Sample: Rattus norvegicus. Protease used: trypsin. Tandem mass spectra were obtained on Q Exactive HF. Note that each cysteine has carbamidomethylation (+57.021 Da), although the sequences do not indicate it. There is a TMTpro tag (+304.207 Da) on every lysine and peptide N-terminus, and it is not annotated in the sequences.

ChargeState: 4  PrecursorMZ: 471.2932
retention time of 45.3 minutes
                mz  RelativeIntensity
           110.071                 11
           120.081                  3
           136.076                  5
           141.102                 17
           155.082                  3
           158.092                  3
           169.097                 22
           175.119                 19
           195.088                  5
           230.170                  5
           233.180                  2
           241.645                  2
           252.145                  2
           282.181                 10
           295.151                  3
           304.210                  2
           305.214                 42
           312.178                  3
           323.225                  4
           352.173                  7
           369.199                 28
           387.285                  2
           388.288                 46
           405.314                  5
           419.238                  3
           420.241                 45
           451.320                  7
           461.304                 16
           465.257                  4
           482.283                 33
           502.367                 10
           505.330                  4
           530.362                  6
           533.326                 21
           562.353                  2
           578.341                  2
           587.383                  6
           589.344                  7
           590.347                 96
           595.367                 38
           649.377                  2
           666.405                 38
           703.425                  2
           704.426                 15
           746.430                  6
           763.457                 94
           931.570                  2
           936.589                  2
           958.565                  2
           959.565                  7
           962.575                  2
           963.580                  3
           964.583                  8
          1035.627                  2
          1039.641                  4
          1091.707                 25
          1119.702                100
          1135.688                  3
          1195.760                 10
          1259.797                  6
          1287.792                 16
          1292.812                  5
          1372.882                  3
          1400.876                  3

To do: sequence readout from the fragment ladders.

From precursor m/z 471.2932 and charge 4+, the neutral mass comes to 1881.144 Da.

From a start of water plus a proton (19.018), the y ions read from the C-terminal end:
y1 175.119: +156.101 = R
y2 312.178: +137.059 = H
y3 369.199: +57.021 = G
y4 482.283: +113.084 = L/I
y5 595.367: +113.084 = L/I
y6 666.405: +71.038 = A
y7 763.457: +97.052 = P
y8 1195.760: +432.303 = K(+304.21)
y9 1292.812: +97.052 = P
Gap from the last y ion to MH+: 589.34 = a gap that may be E + R, or V + W, after taking off the terminal +304.21 (this step gives no order)

From a start of one proton (1.007), the b ions read from the N-terminal end:
b1 420.241: +419.234 = D with the terminal +304.21
b2 533.326: +113.085 = L/I
b3 590.347: +57.021 = G
b5 1119.702: +529.355 = a gap that may be K(+304.21) + P (this step gives no order)
b7 1287.792: +168.090 = a gap that may be A + P (this step gives no order)
b8 1400.876: +113.084 = L/I

The peptide that matches is DLGPKPALIGHR, with a calculated mass of 1881.145 Da. The masses do not tell L from I, so that choice is not read from the ladders.

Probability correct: 0.99
Annotation: 110.071 immonium H | 141.102 internal PA-CO | 155.082 internal GP | 158.092 y1-NH3 | 169.097 internal PA | 175.119 y1 | 195.088 internal GH | 241.645 y4^2 | 282.181 internal PAL | 295.151 y2-NH3 | 305.214 whole tag | 312.178 y2 | 352.173 y3-NH3 | 369.199 y3 | 420.241 b1 | 465.257 y4-NH3 | 482.283 y4 | 502.367 internal PK-CO | 505.330 a2 | 530.362 internal PK | 533.326 b2 | 562.353 a3 | 578.341 y5-NH3 | 587.383 internal GPK | 589.344 internal PALIGH | 590.347 b3 | 595.367 y5 | 649.377 y6-NH3 | 666.405 y6 | 746.430 y7-NH3 | 763.457 y7 | 1091.707 a5 | 1119.702 b5 | 1195.760 y8 | 1259.797 a7 | 1287.792 b7 | 1292.812 y9 | 1372.882 a8 | 1400.876 b8